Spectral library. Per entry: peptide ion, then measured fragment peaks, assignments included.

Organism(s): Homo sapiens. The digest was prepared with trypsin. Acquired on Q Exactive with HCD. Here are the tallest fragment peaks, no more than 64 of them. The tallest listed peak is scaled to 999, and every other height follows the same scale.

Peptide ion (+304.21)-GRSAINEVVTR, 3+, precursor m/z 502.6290
175.1188|999 = y1
181.0719|825
110.0714|661
451.3196|612
153.0770|553
251.1500|536
294.1558|361
648.3990|330
712.3971|313
223.1552|308
474.3030|278 = y4
481.7740|276
259.1398|238 = y2-NH3
159.0914|236
391.1721|229
459.3698|217
158.0924|207 = y1-NH3
112.0871|204 = Imm-R-NH3
717.3888|198 = y6
115.0867|196
299.0614|175
659.3776|172 = b4-NH3
305.2140|162 = cleaved tag
249.1343|154
675.8795|149
598.3536|144
388.2874|144
534.3563|143
494.7625|142
230.1698|132
761.4836|130
825.4797|128
102.0552|126 = Imm-E
375.2347|120 = y3
673.3698|120
276.1668|114 = y2
116.0707|106
675.3770|94
603.3450|87 = y5
988.5394|87 = y9
144.0767|86
244.0924|81
449.7750|80
301.1606|79
516.7900|77 = b7++
120.0808|76
323.2246|71
588.3414|70 = b3-NH3
363.1769|69
522.3557|69
167.0553|67
830.4725|66 = y7
228.1339|66
358.2073|64 = y3-NH3
216.0975|63
346.1498|62
392.1555|55
157.1082|53 = y1-H2O
213.0870|50
226.1185|50
233.1797|49
408.1983|49
173.1284|48
476.3148|47
Confidence in the match: confident, 99%

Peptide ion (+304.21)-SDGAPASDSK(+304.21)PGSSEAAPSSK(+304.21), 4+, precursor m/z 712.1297
722.4352|999 = y4
635.3310|461 = b4
538.3509|345 = y2
625.3826|325 = y3
600.2606|221
185.0916|182 = int PS
451.3184|165 = y1
388.2869|164
157.0969|154 = int PS-CO
305.2135|150 = cleaved tag
529.2241|137 = int PGSSEA
242.1129|102 = int PGS
507.2726|102 = b2
762.9099|94 = b10++
440.1763|89
458.1869|88 = int PASDS
230.1701|77
361.7201|72 = y4++
607.3356|71 = a4
422.1653|70
169.0968|69 = int AP
803.4197|67 = b6
520.3405|66 = y2-H2O
371.1552|66 = int PASD
311.1338|63
564.2925|60 = b3
635.3671|58 = int DSK(+304.21)
155.0811|53 = int PG
141.1020|51 = int AP-CO
704.4247|50 = y4-H2O
233.1794|50
793.4717|49 = y5
582.2499|48
502.3293|46
572.2661|46
256.1283|46 = int PAS
511.2130|44
288.1181|44 = int SEA
617.3566|44 = int DSK(+304.21)-H2O
254.1127|42
167.0811|42 = int PS-H2O
1005.4780|42 = b8
353.1444|36
301.1597|35
493.2019|33
721.4325|32
172.1075|31
293.1233|31
1062.5350|27 = b17++
116.0705|26
704.3884|26
864.5082|26 = y6
329.1448|26 = int PGSS
392.2448|26 = b1
214.1179|25
564.2391|25
394.1709|25
607.3697|24 = y3-H2O
1109.5404|23
1250.6129|23
624.3809|23
890.4952|21
2261.8640|20
175.0709|20 = int SS
Confidence in the match: confident, 99%

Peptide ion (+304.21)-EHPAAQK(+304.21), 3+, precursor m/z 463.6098
571.3158|999 = b2
110.0716|636 = Imm-H
169.0971|566 = int PA
141.1022|476 = int PA-CO
434.2571|460 = b1
451.3196|434 = y1
650.4153|406 = y3
543.3204|221 = a2
579.3782|197 = y2
240.1344|195 = int PAA
258.1565|188
241.1295|162
305.2142|112 = cleaved tag
721.4539|100 = y4
1074.3837|94
212.1618|92
562.3504|83 = y2-NH3
301.1679|75
421.2195|74
420.2343|70
230.1699|67
406.2621|67 = a1
115.0870|66
101.0714|65 = Imm-Q
136.0759|64
323.2251|62
336.2199|59
404.1930|55
1252.5831|55
818.5081|55 = y5
516.8329|53
235.1184|49 = int HP
288.1452|47
459.3710|46
1395.4352|45
396.3381|45
144.5604|43
267.1091|43
368.1920|42 = int PAAQ
174.3188|42
293.4341|42
1249.6521|42
186.3376|41
113.0711|41
630.4780|40
1073.4501|40
291.4754|39
251.7622|39
322.2404|38
153.0979|38
435.6612|38
106.3328|37
101.5473|36
167.9048|36
311.9307|36
153.4664|36
330.4137|35
196.5147|34
Confidence in the match: confident, 99%